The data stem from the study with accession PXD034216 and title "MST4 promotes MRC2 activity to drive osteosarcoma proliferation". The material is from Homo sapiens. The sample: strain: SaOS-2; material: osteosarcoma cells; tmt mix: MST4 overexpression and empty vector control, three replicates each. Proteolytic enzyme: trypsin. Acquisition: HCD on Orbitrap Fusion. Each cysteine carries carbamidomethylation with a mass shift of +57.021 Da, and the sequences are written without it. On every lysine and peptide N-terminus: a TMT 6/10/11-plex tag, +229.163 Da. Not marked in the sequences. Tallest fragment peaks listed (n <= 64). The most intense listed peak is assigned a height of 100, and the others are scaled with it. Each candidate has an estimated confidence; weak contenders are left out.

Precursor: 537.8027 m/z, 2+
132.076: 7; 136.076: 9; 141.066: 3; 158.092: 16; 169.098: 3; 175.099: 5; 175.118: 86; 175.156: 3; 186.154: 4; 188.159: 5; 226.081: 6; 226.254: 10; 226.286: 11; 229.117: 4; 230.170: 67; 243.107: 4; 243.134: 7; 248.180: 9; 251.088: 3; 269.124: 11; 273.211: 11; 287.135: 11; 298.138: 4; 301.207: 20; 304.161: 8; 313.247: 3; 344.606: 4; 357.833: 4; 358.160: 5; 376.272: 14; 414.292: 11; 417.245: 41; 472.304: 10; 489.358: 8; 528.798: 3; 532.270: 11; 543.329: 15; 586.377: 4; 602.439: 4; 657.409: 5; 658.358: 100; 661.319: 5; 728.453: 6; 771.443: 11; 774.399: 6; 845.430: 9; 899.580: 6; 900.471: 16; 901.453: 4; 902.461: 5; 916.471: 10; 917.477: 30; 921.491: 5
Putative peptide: ALEDLER (more likely than not, 80%); ALEDIER (less likely, 15%)
Leucine and isoleucine cannot be told apart here.
Precursor neutral mass: 1073.591 Da
Assigned peaks (first sequence):
158.092  y1-NH3
175.118  y1
229.117  int. DL
230.170  tag ion
243.134  int. LE
273.211  a1
287.135  y2-NH3
301.207  b1
304.161  y2
358.160  int. LED
414.292  b2
417.245  y3
528.798  parent-H2O(2+)
532.270  y4
543.329  b3
658.358  b4
661.319  y5
771.443  b5
774.399  y6
900.471  b6